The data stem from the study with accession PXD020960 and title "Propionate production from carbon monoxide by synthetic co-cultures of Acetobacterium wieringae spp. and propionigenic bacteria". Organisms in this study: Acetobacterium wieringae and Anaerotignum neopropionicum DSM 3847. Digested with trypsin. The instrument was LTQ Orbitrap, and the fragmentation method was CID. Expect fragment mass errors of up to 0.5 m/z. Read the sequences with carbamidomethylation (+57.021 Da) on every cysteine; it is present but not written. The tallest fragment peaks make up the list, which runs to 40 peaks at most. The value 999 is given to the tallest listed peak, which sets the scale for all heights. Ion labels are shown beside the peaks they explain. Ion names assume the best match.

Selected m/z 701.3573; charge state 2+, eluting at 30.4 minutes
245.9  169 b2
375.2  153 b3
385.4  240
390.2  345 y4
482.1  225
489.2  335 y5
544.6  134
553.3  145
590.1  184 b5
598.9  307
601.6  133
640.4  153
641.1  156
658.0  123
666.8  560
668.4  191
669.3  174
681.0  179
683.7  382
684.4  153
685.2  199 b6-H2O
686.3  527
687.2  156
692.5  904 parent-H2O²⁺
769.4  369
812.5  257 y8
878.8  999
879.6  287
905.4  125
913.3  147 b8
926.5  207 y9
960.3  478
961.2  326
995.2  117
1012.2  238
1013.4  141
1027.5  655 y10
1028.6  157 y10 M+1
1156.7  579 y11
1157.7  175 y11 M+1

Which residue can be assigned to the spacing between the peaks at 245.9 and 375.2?
The gap is 129.3, which matches glutamate (E), residue mass 129.0.

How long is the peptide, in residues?
13 residues long.

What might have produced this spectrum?
NMETNIPIVGDAK (prob. 0.99)

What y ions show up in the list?
y4, y5, y8, y9, y10 and y11.